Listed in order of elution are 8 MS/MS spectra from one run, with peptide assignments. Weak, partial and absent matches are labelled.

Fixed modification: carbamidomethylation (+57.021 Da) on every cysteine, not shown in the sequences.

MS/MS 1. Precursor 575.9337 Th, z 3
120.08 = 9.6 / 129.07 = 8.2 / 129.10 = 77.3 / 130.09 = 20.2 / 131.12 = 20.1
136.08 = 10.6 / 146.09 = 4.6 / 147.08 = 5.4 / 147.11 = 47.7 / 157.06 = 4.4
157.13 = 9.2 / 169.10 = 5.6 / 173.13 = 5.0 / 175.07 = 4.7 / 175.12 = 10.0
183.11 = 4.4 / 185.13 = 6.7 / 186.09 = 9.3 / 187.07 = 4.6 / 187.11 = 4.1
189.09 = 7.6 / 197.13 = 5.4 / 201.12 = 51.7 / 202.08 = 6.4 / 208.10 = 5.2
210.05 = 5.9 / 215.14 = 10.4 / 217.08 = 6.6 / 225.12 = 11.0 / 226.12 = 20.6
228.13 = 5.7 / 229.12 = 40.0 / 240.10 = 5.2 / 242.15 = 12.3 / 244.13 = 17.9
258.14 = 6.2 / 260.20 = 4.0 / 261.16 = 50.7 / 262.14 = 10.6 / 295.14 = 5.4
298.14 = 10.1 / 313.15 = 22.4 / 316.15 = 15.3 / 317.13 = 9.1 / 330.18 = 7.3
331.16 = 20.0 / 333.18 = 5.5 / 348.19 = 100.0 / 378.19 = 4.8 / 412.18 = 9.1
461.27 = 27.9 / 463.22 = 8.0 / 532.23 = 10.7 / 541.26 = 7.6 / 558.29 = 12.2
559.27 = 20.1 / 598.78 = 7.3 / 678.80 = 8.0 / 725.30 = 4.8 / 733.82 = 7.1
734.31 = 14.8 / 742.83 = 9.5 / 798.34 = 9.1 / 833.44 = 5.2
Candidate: LQQCSEDRVFSNDK [90%]
Calculated monoisotopic mass: 1724.7788 Da
From protein: Chitin-binding domain protein cbd-1 (cbd-1, O45599)
Residues: 1136-1149
Organism: Caenorhabditis elegans
Peak annotations: 147.11: y1, 262.14: y2, 463.22: y4, 598.78: y10++, 678.80: y11++, 742.83: y12++, 242.15: b2, 129.10: y1-H2O, 130.09: y1-NH3, 244.13: y2-H2O, 733.82: y12-H2O++, 734.31: y12-NH3++, 798.34: y13-NH3++, 225.12: b2-NH3, 120.08: Imm-F

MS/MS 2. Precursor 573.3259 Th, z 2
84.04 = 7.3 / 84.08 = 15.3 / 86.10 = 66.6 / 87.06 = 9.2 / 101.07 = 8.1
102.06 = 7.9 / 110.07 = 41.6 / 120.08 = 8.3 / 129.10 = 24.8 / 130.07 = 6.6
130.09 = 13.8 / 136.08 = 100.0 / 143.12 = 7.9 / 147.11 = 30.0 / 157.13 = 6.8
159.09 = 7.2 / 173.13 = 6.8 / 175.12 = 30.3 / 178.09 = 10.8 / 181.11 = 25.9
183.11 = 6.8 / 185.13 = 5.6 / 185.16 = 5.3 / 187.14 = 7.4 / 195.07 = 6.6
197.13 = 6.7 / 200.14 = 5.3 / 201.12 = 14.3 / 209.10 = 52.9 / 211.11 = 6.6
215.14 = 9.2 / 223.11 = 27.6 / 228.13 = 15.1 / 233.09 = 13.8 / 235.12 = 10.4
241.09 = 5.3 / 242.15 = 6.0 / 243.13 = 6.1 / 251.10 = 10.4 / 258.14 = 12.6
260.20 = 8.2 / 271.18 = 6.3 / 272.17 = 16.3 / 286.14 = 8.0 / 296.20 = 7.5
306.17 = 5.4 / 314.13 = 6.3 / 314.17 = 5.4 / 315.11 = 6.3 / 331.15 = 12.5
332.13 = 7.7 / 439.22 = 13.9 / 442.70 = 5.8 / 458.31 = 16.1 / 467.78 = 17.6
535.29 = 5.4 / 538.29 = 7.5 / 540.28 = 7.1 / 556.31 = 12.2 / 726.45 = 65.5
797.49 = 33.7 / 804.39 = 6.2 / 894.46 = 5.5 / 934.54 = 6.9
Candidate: NPHAPLEVLR [90%]
Calculated monoisotopic mass: 1144.6353 Da
From protein: Importin subunit alpha-2 (ima-2, P91276)
Residues: 251-260
Organism: Caenorhabditis elegans
Peak annotations: 175.12: y1, 726.45: y6, 797.49: y7, 934.54: y8, 467.78: y8++, 271.18: y2-NH3, 195.07: b2-NH3, 331.15: b3-H2O, 332.13: b3-NH3, 87.06: a1, 84.04: Imm-E-H2O, 86.10: Imm-L/I, 102.06: Imm-E, 110.07: Imm-H

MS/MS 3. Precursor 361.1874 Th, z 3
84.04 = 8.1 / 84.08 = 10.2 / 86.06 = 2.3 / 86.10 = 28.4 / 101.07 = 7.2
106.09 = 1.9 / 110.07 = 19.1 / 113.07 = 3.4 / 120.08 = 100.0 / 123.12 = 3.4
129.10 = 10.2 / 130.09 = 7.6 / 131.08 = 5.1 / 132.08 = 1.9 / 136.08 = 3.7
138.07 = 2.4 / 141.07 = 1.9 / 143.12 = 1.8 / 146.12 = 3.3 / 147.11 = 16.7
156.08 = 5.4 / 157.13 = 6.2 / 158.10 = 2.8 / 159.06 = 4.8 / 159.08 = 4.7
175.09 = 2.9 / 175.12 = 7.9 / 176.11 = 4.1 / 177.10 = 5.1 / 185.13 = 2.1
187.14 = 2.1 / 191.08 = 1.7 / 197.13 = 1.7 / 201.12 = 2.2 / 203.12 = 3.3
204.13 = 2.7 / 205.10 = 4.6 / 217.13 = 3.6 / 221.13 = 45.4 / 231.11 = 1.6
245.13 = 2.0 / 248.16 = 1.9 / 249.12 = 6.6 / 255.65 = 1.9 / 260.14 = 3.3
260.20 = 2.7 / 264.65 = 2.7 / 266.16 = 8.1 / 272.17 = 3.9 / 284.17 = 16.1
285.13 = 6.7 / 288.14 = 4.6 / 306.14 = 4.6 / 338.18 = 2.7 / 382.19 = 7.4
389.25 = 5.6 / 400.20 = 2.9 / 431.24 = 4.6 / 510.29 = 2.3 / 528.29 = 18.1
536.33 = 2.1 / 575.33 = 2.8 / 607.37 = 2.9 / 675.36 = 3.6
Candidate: TFGTFPFHK [99%]
Calculated monoisotopic mass: 1080.5393 Da
From protein: Galectin (lec-12, Q5ZR27)
Residues: 276-284
Organism: Caenorhabditis elegans
Peak annotations: 147.11: y1, 284.17: y2, 431.24: y3, 528.29: y4, 264.65: y4++, 675.36: y5, 338.18: y5++, 249.12: b2, 306.14: b3, 129.10: y1-H2O, 130.09: y1-NH3, 266.16: y2-H2O, 231.11: b2-H2O, 288.14: b3-H2O, 221.13: a2, 177.10: FG-CO internal, 205.10: FG internal, 217.13: FP-CO internal, 245.13: FP internal, 285.13: FH internal, 382.19: PFH internal, 84.08: Imm-K-NH3, 110.07: Imm-H, 120.08: Imm-F

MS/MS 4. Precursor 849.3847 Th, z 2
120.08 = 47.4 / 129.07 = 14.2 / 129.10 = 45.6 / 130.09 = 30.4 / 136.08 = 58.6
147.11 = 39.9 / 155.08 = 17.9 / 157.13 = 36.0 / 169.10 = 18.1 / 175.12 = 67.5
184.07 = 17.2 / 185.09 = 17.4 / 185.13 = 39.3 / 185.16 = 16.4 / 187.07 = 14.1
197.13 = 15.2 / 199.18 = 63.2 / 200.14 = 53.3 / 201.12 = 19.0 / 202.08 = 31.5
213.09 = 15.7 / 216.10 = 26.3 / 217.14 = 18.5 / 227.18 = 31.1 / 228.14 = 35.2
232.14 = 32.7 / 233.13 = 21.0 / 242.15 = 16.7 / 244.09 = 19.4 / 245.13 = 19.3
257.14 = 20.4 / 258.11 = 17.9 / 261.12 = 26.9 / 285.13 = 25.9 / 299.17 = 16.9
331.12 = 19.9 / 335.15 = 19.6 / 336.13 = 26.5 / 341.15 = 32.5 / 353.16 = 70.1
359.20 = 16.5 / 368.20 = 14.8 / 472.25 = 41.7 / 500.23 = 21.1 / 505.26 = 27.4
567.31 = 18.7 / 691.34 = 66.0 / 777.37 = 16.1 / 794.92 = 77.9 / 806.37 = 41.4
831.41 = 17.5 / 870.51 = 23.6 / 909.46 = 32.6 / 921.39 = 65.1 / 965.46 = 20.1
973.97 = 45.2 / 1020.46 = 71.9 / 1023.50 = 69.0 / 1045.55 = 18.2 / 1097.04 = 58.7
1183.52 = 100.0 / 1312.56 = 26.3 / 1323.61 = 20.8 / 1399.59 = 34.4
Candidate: LANSEYVDDWCIGR [99%]
Calculated monoisotopic mass: 1696.7515 Da
From protein: ATP synthase subunit s-like protein (CELE_Y53G8AR.8, Q9N3G1)
Residues: 206-219
Organism: Caenorhabditis elegans
Peak annotations: 175.12: y1, 232.14: y2, 505.26: y4, 691.34: y5, 806.37: y6, 921.39: y7, 1020.46: y8, 1183.52: y9, 1312.56: y10, 1399.59: y11, 185.13: b2, 299.17: b3, 777.37: b7, 368.20: b4-H2O, 157.13: a2, 331.12: NSE internal, 136.08: Imm-Y

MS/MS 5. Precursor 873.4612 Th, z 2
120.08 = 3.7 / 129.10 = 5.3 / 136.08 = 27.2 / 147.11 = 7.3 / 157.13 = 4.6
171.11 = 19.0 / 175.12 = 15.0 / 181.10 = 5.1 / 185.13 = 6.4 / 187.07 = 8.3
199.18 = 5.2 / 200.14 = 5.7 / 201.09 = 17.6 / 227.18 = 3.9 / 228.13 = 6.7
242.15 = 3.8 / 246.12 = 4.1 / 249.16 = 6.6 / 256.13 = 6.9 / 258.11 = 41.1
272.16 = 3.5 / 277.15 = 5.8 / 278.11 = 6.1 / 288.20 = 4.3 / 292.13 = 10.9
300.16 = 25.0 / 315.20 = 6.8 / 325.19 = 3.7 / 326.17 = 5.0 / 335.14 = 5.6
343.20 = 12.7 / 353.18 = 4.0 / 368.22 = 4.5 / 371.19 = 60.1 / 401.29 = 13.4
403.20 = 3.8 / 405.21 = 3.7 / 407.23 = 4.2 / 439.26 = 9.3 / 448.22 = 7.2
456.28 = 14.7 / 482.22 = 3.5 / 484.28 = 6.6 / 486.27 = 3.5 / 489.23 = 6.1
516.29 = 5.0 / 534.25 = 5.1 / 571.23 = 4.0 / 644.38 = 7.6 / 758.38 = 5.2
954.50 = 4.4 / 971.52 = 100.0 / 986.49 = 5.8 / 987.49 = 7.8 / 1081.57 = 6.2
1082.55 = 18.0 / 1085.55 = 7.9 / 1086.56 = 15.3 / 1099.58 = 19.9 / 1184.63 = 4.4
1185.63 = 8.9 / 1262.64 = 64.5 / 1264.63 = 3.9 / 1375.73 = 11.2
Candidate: LGEAIYQPTEQDILR [99%]
Calculated monoisotopic mass: 1744.8996 Da
From protein: Guanine nucleotide-binding protein G(o) subunit alpha (goa-1, P51875)
Residues: 163-177
Organism: Caenorhabditis elegans
Peak annotations: 175.12: y1, 288.20: y2, 401.29: y3, 644.38: y5, 971.52: y8, 486.27: y8++, 1099.58: y9, 1262.64: y10, 1375.73: y11, 171.11: b2, 300.16: b3, 371.19: b4, 484.28: b5, 954.50: y8-NH3, 1081.57: y9-H2O, 1082.55: y9-NH3, 353.18: b4-H2O, 272.16: a3, 343.20: a4, 456.28: a5, 157.13: AI-CO internal, 185.13: AI internal, 187.07: GE internal, 199.18: IL-CO internal, 201.09: EA internal, 227.18: IL internal, 249.16: IY-CO internal, 258.11: EQ internal, 277.15: IY internal, 292.13: YQ internal, 405.21: IYQ internal, 571.23: PTEQD internal, 136.08: Imm-Y

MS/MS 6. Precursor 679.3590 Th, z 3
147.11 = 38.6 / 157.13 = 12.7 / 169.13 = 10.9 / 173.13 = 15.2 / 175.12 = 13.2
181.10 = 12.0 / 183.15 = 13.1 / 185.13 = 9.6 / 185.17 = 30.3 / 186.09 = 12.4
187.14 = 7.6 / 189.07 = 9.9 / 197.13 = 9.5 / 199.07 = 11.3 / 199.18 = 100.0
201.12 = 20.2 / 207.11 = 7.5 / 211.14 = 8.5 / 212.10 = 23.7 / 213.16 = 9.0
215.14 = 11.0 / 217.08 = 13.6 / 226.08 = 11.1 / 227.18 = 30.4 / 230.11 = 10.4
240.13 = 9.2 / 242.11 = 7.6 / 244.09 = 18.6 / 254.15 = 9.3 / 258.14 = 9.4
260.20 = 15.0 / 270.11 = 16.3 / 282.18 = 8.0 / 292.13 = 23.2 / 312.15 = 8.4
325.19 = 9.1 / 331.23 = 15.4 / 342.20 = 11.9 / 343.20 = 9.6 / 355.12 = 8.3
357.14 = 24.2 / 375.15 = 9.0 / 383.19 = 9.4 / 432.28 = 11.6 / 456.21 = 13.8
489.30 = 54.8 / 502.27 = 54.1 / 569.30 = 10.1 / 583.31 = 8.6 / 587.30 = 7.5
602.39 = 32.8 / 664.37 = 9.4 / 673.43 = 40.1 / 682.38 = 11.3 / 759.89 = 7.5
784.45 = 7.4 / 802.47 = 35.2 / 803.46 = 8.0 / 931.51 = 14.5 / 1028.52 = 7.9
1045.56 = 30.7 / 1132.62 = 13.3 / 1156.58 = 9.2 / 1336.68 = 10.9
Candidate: LIDTASVYQNEEAIGTAIK [99%]
Calculated monoisotopic mass: 2035.0474 Da
From protein: NADP-dependent oxidoreductase domain-containing protein (C07D8.6, P91020)
Residues: 45-63
Organism: Caenorhabditis elegans
Peak annotations: 147.11: y1, 260.20: y2, 331.23: y3, 432.28: y4, 489.30: y5, 602.39: y6, 673.43: y7, 802.47: y8, 931.51: y9, 1045.56: y10, 1336.68: y12, 227.18: b2, 342.20: b3, 784.45: y8-H2O, 1028.52: y10-NH3, 1156.58: y11-NH3, 583.31: b6-H2O, 682.38: b7-H2O, 199.18: a2, 157.13: AI-CO internal, 185.13: AI internal, 199.07: DT-H2O internal, 212.10: GTA-H2O internal, 217.08: DT internal, 226.08: NE-H2O internal, 230.11: GTA internal, 240.13: ASV-H2O internal, 244.09: NE internal, 258.14: ASV internal, 292.13: YQ internal, 343.20: AIGT internal, 375.15: DTAS internal

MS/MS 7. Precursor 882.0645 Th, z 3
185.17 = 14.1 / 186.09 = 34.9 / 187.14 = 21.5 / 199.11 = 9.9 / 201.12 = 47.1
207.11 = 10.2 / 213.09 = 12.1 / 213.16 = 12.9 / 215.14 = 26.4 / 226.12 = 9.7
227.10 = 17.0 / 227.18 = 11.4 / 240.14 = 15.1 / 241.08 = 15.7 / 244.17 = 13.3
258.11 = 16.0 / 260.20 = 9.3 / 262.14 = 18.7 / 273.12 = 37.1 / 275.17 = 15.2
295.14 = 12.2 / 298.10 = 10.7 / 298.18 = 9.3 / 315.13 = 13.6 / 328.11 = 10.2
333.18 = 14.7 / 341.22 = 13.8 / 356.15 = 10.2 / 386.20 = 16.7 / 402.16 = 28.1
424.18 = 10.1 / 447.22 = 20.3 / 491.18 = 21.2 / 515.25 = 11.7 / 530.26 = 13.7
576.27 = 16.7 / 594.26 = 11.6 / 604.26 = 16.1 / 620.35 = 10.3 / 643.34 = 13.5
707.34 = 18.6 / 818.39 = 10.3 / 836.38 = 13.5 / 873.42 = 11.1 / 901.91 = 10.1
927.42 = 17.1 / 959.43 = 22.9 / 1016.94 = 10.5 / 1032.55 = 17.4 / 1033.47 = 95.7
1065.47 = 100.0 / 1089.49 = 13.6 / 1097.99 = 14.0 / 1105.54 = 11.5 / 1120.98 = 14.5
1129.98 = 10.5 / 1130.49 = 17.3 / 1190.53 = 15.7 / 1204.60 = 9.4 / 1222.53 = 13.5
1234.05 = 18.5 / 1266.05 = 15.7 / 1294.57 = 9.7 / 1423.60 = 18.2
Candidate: ISGQEPDDEEYREFLELM[Oxidation]NADK [99%]
Calculated monoisotopic mass: 2643.1646 Da
From protein: Ectopic P granules protein 3 (epg-3, Q9XWU8)
Residues: 224-245
Organism: Caenorhabditis elegans
Peak annotations: 262.14: y2, 333.18: y3, 447.22: y4, 594.26: y5, 707.34: y6, 836.38: y7, 901.91: y14++, 959.43: y15++, 1016.94: y16++, 1065.47: y17++, 1222.53: y20++, 1266.05: y21++, 201.12: b2, 386.20: b4, 515.25: b5, 530.26: y5-CH4SO, 1033.47: y17-CH4SO++, 1120.98: y18-H2O++, 1190.53: y20-CH4SO++, 1234.05: y21-CH4SO++, 240.14: b3-H2O, 273.12: SGQ internal, 315.13: GQE internal, 328.11: PDD internal, 402.16: SGQE internal

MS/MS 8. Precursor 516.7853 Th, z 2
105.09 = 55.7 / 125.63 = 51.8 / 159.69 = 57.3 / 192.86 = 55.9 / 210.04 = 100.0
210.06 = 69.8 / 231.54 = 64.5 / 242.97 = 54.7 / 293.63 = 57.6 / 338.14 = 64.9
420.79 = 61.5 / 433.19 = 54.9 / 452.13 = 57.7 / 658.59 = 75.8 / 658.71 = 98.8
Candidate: M[Oxidation]ERQLAIR [60%] or none of these [40%]
Peak annotations: 433.19: b3

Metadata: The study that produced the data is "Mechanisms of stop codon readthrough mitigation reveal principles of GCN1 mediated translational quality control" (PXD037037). Species listed for the study: Caenorhabditis elegans and Homo sapiens. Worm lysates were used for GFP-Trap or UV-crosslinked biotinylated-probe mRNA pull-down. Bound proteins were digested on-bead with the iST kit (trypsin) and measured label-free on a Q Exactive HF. Digested with trypsin. Recorded with HCD fragmentation (instrument: Q Exactive HF).